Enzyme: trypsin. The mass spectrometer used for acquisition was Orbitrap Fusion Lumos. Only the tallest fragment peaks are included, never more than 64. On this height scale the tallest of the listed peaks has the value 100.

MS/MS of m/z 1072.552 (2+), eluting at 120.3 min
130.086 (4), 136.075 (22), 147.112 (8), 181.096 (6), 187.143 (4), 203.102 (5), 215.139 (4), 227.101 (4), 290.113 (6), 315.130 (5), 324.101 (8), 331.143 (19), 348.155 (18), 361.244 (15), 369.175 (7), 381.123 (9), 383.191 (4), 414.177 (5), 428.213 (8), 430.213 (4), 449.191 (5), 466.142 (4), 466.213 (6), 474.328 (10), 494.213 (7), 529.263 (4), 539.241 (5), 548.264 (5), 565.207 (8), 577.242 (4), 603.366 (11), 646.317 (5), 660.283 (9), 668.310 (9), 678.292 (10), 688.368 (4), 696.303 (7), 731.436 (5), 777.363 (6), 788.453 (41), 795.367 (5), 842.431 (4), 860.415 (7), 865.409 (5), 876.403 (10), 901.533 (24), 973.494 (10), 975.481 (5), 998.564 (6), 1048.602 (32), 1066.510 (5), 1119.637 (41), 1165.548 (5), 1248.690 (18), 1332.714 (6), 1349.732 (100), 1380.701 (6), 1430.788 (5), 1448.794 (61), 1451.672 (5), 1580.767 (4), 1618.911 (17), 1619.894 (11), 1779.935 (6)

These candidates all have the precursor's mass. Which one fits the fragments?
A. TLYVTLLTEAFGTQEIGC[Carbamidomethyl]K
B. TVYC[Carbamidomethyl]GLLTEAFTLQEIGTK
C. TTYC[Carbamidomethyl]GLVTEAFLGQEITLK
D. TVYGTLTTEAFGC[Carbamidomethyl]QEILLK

(C)

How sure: very high
Fragment annotation:
130.086 y_1-17
136.075 imm. Y
147.112 y_1
187.143 IT-28 internal
203.102 b_2
215.139 IT internal
315.130 GQE internal
324.101 YC[Carbamidomethyl] internal
331.143 C[Carbamidomethyl]GL internal
348.155 b_3-18
361.244 y_3
381.123 YC[Carbamidomethyl]G internal
428.213 LGQE internal
430.213 C[Carbamidomethyl]GLV internal
474.328 y_4
565.207 b_5-18
603.366 y_5
668.310 a_6
678.292 b_6-18
696.303 b_6
731.436 y_6
777.363 b_7-18
788.453 y_7
795.367 b_7
901.533 y_8
1048.602 y_9
1119.637 y_10
1248.690 y_11
1332.714 y_12-17
1349.732 y_12
1430.788 y_13-18
1448.794 y_13
1618.911 y_15